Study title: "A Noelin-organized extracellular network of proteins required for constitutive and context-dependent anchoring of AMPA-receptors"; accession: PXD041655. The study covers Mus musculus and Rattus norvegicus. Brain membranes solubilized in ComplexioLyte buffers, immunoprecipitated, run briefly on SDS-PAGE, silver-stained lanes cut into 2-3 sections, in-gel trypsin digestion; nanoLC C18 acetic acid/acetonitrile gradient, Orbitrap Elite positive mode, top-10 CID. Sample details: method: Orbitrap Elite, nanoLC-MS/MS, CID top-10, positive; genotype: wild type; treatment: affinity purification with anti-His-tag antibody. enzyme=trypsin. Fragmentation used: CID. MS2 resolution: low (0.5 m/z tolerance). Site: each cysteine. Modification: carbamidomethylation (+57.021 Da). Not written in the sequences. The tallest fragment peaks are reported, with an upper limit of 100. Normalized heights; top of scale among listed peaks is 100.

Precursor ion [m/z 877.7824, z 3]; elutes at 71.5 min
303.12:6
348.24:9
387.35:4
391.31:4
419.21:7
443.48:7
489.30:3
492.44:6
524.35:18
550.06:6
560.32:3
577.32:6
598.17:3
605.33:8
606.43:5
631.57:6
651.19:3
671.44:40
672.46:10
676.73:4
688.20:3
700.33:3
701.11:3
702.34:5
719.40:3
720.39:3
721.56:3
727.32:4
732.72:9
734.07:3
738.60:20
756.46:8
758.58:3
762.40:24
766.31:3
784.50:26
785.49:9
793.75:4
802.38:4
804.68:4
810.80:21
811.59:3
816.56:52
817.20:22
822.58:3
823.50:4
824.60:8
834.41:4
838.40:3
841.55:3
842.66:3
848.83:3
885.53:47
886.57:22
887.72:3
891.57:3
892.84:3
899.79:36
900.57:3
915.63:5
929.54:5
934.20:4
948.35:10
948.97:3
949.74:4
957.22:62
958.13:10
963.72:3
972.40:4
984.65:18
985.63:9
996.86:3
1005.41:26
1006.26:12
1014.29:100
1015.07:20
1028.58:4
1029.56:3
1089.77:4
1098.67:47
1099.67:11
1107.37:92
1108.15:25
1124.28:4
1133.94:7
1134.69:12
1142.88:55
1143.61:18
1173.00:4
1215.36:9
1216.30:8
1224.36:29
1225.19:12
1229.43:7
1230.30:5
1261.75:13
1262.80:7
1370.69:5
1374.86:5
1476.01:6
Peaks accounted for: 387.35 is y3 +VIR, 524.35 is y4 +H, 671.44 is y5 +F, 784.50 is y6 +L, 885.53 is y7 +T, 984.65 is y8 +V, 1098.67 is y9 +N, 1261.75 is y10 +Y, 1374.86 is y11 +L, 1476.01 is y12 +T, 738.60 is y12++, 899.79 is y15++ +GHQ, 957.22 is y16++ +N[Deamidated], 1014.29 is y17++ +N, 1107.37 is y18++ +W, 1142.88 is y19++ +A, 762.40 is y19+++, 1224.36 is y20++ +Y, 816.56 is y20+++, 348.24 is b3 +ALY, 419.21 is b4 +A, 605.33 is b5 +W, 719.40 is b6 +N, 834.41 is b7 +N[Deamidated], 1028.58 is b9 +GH, 1370.69 is b12 +QTL, 824.60 is b14++ +YN, 1215.36 is y20-H2O++, 702.34 is b6-NH3, 672.46 is y5 iso1, 785.49 is y6 iso1, 886.57 is y7 iso1, 985.63 is y8 iso1, 1029.56 is b9 iso1, 1099.67 is y9 iso1, 1262.80 is y10 iso1
Peptide: ALYAWNN[Deamidated]GHQTLYNVTLFHVIR [98%]
Modifications: deamidation on N7; Chemical formula: C123H179N33O32; Bond coverage: 17 of 21; Neutral mass: 2630.325 Da; Residues the ladder does not order: A1-L2, G8-H9, V20-R22